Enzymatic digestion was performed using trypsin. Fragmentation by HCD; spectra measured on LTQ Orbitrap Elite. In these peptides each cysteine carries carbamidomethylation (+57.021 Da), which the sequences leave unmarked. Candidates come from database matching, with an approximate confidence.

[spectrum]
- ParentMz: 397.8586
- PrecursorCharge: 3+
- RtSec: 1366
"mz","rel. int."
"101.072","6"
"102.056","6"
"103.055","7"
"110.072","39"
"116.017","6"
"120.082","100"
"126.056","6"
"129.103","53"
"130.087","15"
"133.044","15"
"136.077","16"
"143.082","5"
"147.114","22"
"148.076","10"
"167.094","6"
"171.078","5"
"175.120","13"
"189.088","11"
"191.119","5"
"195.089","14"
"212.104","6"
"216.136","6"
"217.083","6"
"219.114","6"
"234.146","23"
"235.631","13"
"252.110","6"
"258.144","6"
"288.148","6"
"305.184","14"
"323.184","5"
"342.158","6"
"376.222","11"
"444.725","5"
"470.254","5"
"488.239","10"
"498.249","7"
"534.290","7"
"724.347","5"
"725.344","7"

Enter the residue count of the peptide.
12 amino acid residues.

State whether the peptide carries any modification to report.
No, none.

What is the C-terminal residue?
K (lysine).

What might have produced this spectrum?
- FGHGVCGTAASK (prob. 0.99)

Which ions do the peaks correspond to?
{"110.072": "immonium H", "120.082": "immonium F", "129.103": "y1-H2O+", "130.087": "y1-NH3+", "133.044": "immonium C(cam)", "143.082": "internal AA", "147.114": "y1+", "167.094": "internal GH-CO", "195.089": "internal GH", "216.136": "y2-H2O+", "234.146": "y2+", "252.110": "internal GHG", "305.184": "y3+", "342.158": "b3+", "376.222": "y4+", "470.254": "a5+", "498.249": "b5+", "534.290": "y6+"}

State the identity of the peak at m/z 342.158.
The peak at m/z 342.158 is assigned to b3+, which represents the first 3 residues (FGH), charge 1+.

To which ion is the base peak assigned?
m/z 120.082 corresponds to immonium F, i.e. the immonium ion of phenylalanine.

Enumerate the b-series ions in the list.
b3 and b5.